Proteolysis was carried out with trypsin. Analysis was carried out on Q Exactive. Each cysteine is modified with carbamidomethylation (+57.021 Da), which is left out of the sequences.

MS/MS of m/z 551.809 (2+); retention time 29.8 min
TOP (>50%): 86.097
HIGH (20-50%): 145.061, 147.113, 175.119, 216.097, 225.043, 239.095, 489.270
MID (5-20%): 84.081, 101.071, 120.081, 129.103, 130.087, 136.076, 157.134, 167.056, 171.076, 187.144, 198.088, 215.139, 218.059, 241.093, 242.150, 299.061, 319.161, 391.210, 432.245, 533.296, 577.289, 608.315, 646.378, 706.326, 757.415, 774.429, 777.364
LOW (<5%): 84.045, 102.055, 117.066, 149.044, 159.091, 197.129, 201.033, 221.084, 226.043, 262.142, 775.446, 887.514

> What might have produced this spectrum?
SGALQLTIGDK
Assignment confidence: firm

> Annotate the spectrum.
m/z 84.05: immonium Q-NH3
m/z 84.08: immonium K-NH3
m/z 86.10: immonium L/I
m/z 101.07: immonium Q
m/z 117.07: a2+
m/z 129.10: y1-H2O+
m/z 130.09: y1-NH3+
m/z 145.06: b2+
m/z 147.11: y1+
m/z 187.14: int LT-CO
m/z 197.13: int LT-H2O
m/z 198.09: b3-H2O+
m/z 215.14: int LT
m/z 216.10: b3+
m/z 242.15: int LQ
m/z 262.14: y2+
m/z 319.16: y3+
m/z 432.25: y4+
m/z 533.30: y5+
m/z 646.38: y6+
m/z 757.42: y7-NH3+
m/z 774.43: y7+
m/z 887.51: y8+